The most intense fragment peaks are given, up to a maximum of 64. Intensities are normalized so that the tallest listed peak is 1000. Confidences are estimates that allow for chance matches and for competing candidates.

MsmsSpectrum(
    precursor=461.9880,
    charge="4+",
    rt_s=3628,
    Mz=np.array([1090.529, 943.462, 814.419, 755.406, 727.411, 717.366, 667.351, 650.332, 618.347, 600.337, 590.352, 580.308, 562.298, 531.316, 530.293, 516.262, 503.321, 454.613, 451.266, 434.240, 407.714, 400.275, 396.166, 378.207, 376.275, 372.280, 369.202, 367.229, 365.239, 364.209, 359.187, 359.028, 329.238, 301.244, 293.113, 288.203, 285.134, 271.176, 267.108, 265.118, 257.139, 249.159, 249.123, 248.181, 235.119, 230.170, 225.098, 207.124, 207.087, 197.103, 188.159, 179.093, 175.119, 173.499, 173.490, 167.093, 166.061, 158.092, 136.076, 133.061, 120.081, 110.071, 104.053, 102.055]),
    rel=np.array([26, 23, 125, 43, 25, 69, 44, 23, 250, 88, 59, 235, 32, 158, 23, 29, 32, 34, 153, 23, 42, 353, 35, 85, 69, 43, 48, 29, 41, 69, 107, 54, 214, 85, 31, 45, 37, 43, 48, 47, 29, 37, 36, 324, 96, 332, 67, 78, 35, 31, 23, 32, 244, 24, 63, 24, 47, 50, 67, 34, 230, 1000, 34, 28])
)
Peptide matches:
#1 [TMT6plex]-VAMSHFEPHEYIR: 99%
Theoretical neutral mass: 1843.9242 Da
Intensity explained: 82%
Cleavages seen: 12 of 12
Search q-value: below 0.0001
Order taken from the database: none
Interpreted peaks:
110.071 → Imm-H
400.275 → b2
230.170 → intact tag
618.347 → b4
175.119 → y1
580.308 → y4
120.081 → Imm-F
329.238 → b1
531.316 → b3
451.266 → y3
814.419 → y6
359.187 → y5(2+)
235.119 → internal-PH
600.337 → b4-18
301.244 → a1
378.207 → b5(2+)
207.124 → internal-PH-28
717.366 → y5
225.098 → internal-SH
136.076 → Imm-Y
590.352 → a4
158.092 → y1-17
267.108 → internal-HE
369.202 → b5-18(2+)
265.118 → internal-EY-28
288.203 → y2
372.280 → a2
271.176 → y2-17
755.406 → b5
407.714 → y6(2+)
285.134 → internal-HF
207.087 → internal-SH-18
104.053 → Imm-M
503.321 → a3
562.298 → y4-18
293.113 → internal-EY
197.103 → internal-SH-28
516.262 → b7(2+)
257.139 → internal-HF-28
102.055 → Imm-E
1090.529 → y8
727.411 → a5
943.462 → y7
434.240 → y3-17

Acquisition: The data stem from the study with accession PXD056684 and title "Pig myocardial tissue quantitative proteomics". organism=Sus scrofa domesticus. Sample details: strain: Large White; material: myocardial tissue. Proteolysis: trypsin. Instrument and fragmentation method: Orbitrap Fusion, HCD.